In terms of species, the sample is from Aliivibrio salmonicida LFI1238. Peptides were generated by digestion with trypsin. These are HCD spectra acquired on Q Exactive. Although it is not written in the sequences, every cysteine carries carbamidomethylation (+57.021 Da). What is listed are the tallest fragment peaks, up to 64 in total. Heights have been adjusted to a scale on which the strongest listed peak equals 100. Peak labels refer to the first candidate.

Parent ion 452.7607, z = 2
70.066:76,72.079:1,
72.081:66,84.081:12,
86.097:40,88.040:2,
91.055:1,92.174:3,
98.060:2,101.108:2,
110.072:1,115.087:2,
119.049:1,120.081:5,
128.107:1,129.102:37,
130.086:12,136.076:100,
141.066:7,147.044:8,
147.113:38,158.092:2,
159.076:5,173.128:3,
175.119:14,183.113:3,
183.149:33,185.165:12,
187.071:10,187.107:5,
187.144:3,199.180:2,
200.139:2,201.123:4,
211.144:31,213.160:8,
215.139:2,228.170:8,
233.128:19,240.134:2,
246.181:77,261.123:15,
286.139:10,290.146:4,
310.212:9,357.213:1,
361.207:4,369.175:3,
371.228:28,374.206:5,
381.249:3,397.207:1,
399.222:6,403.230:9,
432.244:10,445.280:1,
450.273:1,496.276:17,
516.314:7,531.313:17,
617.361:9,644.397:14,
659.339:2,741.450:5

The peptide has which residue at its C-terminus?
Lysine (K)

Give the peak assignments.
immonium P 70.07, immonium V 72.08, immonium K-NH3 84.08, immonium L/I 86.10, immonium D 88.04, immonium K 101.11, y1-H2O 129.10, y1-NH3 130.09, immonium Y 136.08, y1 147.11, internal PL-CO 183.15, internal LV-CO 185.17, internal PL 211.14, internal LV 213.16, y2-H2O 228.17, a2 233.13, y2 246.18, b2 261.12, internal PLV 310.21, y3 361.21, y7++ 371.23, b3 374.21, internal PLVA 381.25, internal LVAD 399.22, y4 432.24, internal PLVAD 496.28, y5 531.31, y6 644.40, b6 659.34, y7 741.45

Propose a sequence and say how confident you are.
YPLVADVK (prob. 99%)
Likely co-fragmented peptide: ADVTILDR (2+), giving y1 175.12, b2 187.07, b3 286.14, y2 290.15, y3 403.23, y4 516.31, y5 617.36